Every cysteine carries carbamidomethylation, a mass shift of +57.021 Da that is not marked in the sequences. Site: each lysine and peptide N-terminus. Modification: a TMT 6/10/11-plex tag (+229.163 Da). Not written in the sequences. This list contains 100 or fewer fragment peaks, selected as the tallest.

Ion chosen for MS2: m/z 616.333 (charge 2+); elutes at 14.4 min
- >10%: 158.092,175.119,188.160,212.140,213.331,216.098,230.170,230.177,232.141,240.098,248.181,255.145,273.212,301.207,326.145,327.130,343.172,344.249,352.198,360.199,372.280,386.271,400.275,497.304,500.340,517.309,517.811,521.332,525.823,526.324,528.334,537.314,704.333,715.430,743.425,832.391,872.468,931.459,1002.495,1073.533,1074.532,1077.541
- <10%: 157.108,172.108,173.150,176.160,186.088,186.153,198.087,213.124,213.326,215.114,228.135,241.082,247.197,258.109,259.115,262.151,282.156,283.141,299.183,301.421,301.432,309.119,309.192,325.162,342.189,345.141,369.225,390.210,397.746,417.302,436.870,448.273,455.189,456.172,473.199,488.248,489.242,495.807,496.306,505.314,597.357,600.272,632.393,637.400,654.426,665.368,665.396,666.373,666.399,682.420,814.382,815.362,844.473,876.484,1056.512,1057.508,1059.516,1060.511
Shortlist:
1. AVQSQEQGR [99%]
Calculated mass: 1230.6520 Da
Share of listed intensity explained: 45%
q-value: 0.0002
Protein: Frmpd3 (Frmpd3, A0A3G0YW97)
Location: 690-698
Species: Mus musculus
Order taken from the database: S4-Q5
Fragment matches: 157.108: y_1-H2O; 158.092: y_1-NH3; 175.119: y_1; 215.114: y_2-NH3; 230.170: tag ion; 232.141: y_2; 273.212: a_1; 301.207: b_1; 327.130: internal SQE-H2O; 342.189: y_3-H2O; 343.172: y_3-NH3; 345.141: internal SQE; 360.199: y_3; 372.280: a_2; 400.275: b_2; 473.199: internal QSQE; 489.242: y_4; 500.340: a_3; 528.334: b_3; 597.357: b_4-H2O; 600.272: y_5-NH3; 704.333: y_6; 715.430: a_5; 743.425: b_5; 814.382: y_7-H2O; 815.362: y_7-NH3; 832.391: y_7; 844.473: a_6; 872.468: b_6; 931.459: y_8

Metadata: Taxon: Mus musculus. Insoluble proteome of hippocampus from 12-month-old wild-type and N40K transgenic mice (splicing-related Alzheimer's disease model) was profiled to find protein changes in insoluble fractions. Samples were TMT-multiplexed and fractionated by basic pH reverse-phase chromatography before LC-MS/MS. Sample conditions: run type: fraction series; material: hippocampus; time: 12 months of age; extract: RIPA-insoluble fraction (8 M urea, 2% SDS); tmt mix: wild type and N40K transgenic; fraction: 25. Digestion enzyme: trypsin. For these measurements the instrument was Q Exactive HF and fragmentation was done by HCD.